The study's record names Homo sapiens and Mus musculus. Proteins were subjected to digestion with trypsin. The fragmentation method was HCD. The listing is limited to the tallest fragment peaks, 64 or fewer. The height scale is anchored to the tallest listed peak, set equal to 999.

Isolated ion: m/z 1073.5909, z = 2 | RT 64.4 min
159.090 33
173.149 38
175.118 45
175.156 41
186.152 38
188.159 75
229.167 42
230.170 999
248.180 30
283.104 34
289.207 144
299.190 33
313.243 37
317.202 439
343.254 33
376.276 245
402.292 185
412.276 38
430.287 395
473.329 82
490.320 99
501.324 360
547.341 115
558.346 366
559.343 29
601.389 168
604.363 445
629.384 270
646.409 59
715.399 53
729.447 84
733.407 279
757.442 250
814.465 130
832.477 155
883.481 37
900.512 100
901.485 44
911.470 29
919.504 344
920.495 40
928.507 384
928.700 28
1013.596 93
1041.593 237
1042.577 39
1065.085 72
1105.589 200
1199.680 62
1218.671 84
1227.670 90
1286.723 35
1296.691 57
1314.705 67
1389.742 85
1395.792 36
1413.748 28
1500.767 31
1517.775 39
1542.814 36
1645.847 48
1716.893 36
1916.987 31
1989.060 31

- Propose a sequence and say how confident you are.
  [TMT6plex]-SLAGAQGNLWSVEGGNK[TMT6plex], near certain

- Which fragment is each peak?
  376.276: y1
490.320: y2
547.341: y3
604.363: y4
733.407: y5
832.477: y6
919.504: y7
1105.589: y8
1218.671: y9
1389.742: y11
1645.847: y14
1716.893: y15
317.202: b1
430.287: b2
501.324: b3
558.346: b4
629.384: b5
757.442: b6
814.465: b7
928.507: b8
1041.593: b9
1227.670: b10
1314.705: b11
1542.814: b13
715.399: y5-H2O
1500.767: y12-NH3
412.276: b2-H2O
1296.691: b11-H2O
289.207: a1
402.292: a2
473.329: a3
601.389: a5
729.447: a6
900.512: a8
1013.596: a9
1199.680: a10
1065.085: prec-NH3^2+
159.090: immonium W
230.170: whole tag

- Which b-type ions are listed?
  b1, b2, b3, b4, b5, b6, b7, b8, b9, b10, b11 and b13.

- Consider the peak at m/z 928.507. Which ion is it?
  m/z 928.507 is labelled b8, which refers to the first 8 residues (SLAGAQGN), charge 1+.

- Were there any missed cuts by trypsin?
  Count: 0.

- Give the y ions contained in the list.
  y1, y2, y3, y4, y5, y6, y7, y8, y9, y11, y14 and y15.